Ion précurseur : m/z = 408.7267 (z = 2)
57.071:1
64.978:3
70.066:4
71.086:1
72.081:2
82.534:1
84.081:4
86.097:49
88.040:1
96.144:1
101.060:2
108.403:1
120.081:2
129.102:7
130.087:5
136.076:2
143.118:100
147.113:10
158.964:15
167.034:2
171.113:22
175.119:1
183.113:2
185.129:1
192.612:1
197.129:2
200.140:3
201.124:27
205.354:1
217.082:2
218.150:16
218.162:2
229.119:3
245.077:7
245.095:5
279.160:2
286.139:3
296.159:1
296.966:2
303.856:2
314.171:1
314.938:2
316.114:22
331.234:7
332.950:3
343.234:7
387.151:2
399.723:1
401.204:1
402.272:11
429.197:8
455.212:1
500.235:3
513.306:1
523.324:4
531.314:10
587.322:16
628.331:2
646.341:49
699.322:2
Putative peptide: GLDEALAK (99%)
Molecular formula: C35H61N9O13
Calculated mass: 815.4389 Da
Backbone bonds with an ion: 6 of 7
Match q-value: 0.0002
Protein match: Peptidyl-prolyl cis-trans isomerase (NVIE_012080, A0A060HPH9)
Taxon: Nitrososphaera viennensis
Neutral mass: 815.439 Da
Stretches of unproven order: G1-L2
Explained peaks:
84.081: K-NH3 immonium
86.097: L/I immonium
88.040: D immonium
129.102: y1-H2O
130.087: y1-NH3
143.118: a2
147.113: y1
171.113: b2
185.129: AL internal
200.140: y2-H2O
201.124: y2-NH3
217.082: DE-CO internal
218.150: y2
229.119: LD internal
245.077: DE internal
286.139: b3
296.159: EAL-H2O internal
314.171: EAL internal
316.114: DEA internal
331.234: y3
399.723: precursor-H2O^2
402.272: y4
429.197: LDEA internal
513.306: y5-H2O
531.314: y5
628.331: y6-H2O
646.341: y6

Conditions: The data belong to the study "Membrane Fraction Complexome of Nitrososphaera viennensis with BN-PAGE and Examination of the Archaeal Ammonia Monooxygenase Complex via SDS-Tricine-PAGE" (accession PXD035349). Species: Nitrososphaera viennensis EN76. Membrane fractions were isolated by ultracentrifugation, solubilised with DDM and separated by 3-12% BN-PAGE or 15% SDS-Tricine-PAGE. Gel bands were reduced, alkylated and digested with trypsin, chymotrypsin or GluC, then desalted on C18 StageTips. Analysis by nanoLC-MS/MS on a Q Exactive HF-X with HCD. Sample details: strain: EN76; material: membrane fraction; medium: freshwater medium with ammonium chloride and pyruvate; setting: continuous bioreactor culture; extract: n-dodecyl-beta-D-maltoside solubilised membrane proteins, gel bands. Digestion of the proteins employed trypsin. Charge deconvolution was applied to those fragments whose charge was readable.